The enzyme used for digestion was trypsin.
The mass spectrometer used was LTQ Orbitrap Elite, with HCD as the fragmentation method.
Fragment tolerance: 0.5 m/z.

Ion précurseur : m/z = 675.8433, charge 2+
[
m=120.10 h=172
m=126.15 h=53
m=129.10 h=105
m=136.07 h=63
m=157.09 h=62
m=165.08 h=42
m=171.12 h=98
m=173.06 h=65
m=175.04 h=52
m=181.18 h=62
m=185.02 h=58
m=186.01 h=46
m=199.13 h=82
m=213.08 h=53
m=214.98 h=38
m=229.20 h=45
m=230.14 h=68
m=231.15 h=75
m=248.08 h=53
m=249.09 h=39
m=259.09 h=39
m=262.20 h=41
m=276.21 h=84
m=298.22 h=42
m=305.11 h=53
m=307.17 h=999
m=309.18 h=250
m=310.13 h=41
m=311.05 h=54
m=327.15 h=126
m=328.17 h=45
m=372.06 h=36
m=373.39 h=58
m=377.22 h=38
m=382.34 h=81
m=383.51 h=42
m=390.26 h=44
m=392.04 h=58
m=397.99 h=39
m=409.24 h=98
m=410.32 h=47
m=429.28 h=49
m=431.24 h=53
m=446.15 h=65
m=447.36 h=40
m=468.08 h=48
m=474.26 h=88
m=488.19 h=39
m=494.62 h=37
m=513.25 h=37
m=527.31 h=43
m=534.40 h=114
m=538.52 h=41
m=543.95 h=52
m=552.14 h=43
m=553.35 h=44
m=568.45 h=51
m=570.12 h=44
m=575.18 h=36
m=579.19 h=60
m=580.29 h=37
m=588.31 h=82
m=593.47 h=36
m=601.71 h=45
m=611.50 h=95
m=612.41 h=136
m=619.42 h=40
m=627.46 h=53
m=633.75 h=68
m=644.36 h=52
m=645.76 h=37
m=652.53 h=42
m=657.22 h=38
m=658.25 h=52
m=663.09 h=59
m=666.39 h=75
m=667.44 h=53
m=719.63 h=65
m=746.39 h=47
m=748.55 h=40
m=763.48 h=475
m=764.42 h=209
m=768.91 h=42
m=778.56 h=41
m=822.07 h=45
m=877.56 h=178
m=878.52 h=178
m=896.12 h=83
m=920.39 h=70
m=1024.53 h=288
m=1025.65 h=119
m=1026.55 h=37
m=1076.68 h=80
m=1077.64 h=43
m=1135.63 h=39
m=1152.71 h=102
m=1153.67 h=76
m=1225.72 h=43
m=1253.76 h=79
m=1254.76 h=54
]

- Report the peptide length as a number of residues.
  It has 12 residues.

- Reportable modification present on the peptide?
  The answer is no.

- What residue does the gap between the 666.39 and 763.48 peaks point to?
  The distance between the peaks is 97.09, which fits the residue mass of proline (P), 97.05.

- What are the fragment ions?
  120.10  Imm-F
136.07  Imm-Y
157.09  y1-H2O
171.12  a2
181.18  b2-H2O
199.13  b2
309.18  b3-H2O
327.15  b3
382.34  y7^2
409.24  y3
474.26  b4
588.31  b5
666.39  y6
746.39  y7-NH3
763.48  y7
764.42  y7 iso1
877.56  y8
1024.53  y9
1025.65  y9 iso1
1135.63  y10-NH3
1152.71  y10
1153.67  y10 iso1

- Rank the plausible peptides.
  PTQFNPSGIAYR, probability 99%

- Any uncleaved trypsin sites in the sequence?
  No missed sites.

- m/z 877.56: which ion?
  That's y8 at m/z 877.56, in other words the last 8 residues (NPSGIAYR), charge 1+.

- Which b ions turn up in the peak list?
  b2, b3, b4 and b5.

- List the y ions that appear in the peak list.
  y3, y6, y7, y8, y9 and y10.